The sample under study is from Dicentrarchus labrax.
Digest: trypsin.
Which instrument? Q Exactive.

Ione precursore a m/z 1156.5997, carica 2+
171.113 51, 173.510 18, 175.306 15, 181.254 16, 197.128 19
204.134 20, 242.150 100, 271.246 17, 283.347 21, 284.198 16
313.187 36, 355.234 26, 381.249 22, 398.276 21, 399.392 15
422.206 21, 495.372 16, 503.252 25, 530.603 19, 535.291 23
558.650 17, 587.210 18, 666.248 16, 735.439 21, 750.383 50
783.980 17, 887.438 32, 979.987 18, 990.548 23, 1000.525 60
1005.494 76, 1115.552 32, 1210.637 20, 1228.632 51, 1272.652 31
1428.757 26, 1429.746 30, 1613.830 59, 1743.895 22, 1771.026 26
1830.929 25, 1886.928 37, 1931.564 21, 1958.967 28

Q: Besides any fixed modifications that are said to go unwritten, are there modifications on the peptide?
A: None to report.

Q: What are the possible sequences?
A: GLALAGSEGGASILDLHSGALSMGK (confidence 0.99)

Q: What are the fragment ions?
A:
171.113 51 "b2", 173.510 18 "?", 175.306 15 "?", 181.254 16 "?", 197.128 19 "?"
204.134 20 "y2", 242.150 100 "b3", 271.246 17 "?", 283.347 21 "?", 284.198 16 "?"
313.187 36 "internal ALAG", 355.234 26 "b4", 381.249 22 "?", 398.276 21 "?", 399.392 15 "?"
422.206 21 "y4", 495.372 16 "?", 503.252 25 "?", 530.603 19 "?", 535.291 23 "y5"
558.650 17 "?", 587.210 18 "?", 666.248 16 "?", 735.439 21 "?", 750.383 50 "y8"
783.980 17 "?", 887.438 32 "y9", 979.987 18 "?", 990.548 23 "?", 1000.525 60 "y10"
1005.494 76 "?", 1115.552 32 "y11", 1210.637 20 "?", 1228.632 51 "y12", 1272.652 31 "?"
1428.757 26 "y14", 1429.746 30 "?", 1613.830 59 "y17", 1743.895 22 "?", 1771.026 26 "?"
1830.929 25 "?", 1886.928 37 "y20", 1931.564 21 "?", 1958.967 28 "?"

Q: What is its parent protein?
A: 2-oxoglutarate and iron dependent oxygenase domain containing 3 (ogfod3, E6ZGI8), residues 129 to 153.